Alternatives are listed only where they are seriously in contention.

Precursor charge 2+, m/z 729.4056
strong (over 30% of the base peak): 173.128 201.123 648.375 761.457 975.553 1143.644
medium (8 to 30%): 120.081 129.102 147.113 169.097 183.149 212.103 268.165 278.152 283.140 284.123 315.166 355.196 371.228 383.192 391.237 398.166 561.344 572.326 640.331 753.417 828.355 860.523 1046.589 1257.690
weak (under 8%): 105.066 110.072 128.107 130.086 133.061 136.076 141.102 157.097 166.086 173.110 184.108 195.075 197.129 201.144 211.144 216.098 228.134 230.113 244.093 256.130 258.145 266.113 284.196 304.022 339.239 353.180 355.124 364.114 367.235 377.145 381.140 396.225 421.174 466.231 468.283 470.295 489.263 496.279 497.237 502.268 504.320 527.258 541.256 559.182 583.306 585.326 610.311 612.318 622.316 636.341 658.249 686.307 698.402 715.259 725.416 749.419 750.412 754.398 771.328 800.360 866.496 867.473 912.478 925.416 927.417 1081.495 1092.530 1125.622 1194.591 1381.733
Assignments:
m/z 147.11: y1
m/z 278.15: y2
m/z 391.24: y3
m/z 504.32: y4
m/z 561.34: y5
m/z 648.38: y6
m/z 761.46: y7
m/z 860.52: y8
m/z 975.55: y9
m/z 1046.59: y10
m/z 1143.64: y11
m/z 572.33: y11^2
m/z 1257.69: y12
m/z 201.12: b2
m/z 315.17: b3
m/z 129.10: y1-H2O
m/z 130.09: y1-NH3
m/z 1125.62: y11-H2O
m/z 466.23: b5-NH3
m/z 173.13: a2
m/z 141.10: internal PA-CO
m/z 169.10: internal PA
m/z 184.11: internal NP-CO
m/z 212.10: internal NP
m/z 228.13: internal IN
m/z 258.15: internal ISG
m/z 283.14: internal NPA
m/z 284.12: internal PAD
m/z 284.20: internal GIL
m/z 371.23: internal ISGI
m/z 383.19: internal PADV
m/z 396.23: internal INPA
m/z 398.17: internal NPAD
m/z 496.28: internal PADVI
m/z 583.31: internal PADVIS
Call: SINPADVISGILMK
Conf.: near certain, 99%
PTMs: none
Elemental formula: C64H112N16O20S
Theoretical neutral mass: 1456.7960 Da
Organism: Helicobacter cinaedi
Residues the ladder does not order: S1-I2

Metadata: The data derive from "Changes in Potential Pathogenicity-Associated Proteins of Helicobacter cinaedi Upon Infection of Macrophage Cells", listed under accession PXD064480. The analysed material came from Helicobacter cinaedi CCUG 18818 = ATCC BAA-847. The digest was prepared with trypsin. Mass spectrometer: Q Exactive HF.